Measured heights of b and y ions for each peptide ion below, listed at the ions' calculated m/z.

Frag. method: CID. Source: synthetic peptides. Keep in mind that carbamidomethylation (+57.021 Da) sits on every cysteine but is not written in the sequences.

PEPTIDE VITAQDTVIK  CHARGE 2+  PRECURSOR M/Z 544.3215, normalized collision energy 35
213.160 [21] b2, 260.197 [3] y2, 314.207 [6] b3, 359.265 [2] y3, 385.245 [2] b4, 438.245 [18] y8^2+, 460.313 [3] y4, 494.787 [5] y9^2+, 513.303 [4] b5, 575.340 [6] y5
628.330 [2] b6, 703.398 [15] y6, 729.378 [1] b7, 774.436 [14] y7, 828.446 [3] b8, 875.483 [100] y8, 941.530 [4] b9

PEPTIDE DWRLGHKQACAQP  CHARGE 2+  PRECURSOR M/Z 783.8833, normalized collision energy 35
458.215 [3] b3, 571.299 [1] b4, 626.804 [1] b10^2+, 628.320 [1] b5, 633.330 [1] y11^2+, 662.322 [3] b11^2+, 726.370 [100] y12^2+, 765.379 [7] b6, 893.474 [4] b7, 1021.533 [2] b8
1092.570 [2] b9, 1323.637 [2] b11

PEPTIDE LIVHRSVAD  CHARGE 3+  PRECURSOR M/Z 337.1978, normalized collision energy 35
134.045 [19] y1, 205.082 [5] y2, 227.175 [15] b2, 232.155 [2] b4^2+, 310.206 [1] b5^2+, 326.244 [2] b3, 342.675 [2] y6^2+, 353.722 [3] b6^2+, 391.182 [3] y4, 392.209 [62] y7^2+
403.256 [28] b7^2+, 438.774 [100] b8^2+, 448.751 [45] y8^2+, 547.283 [1] y5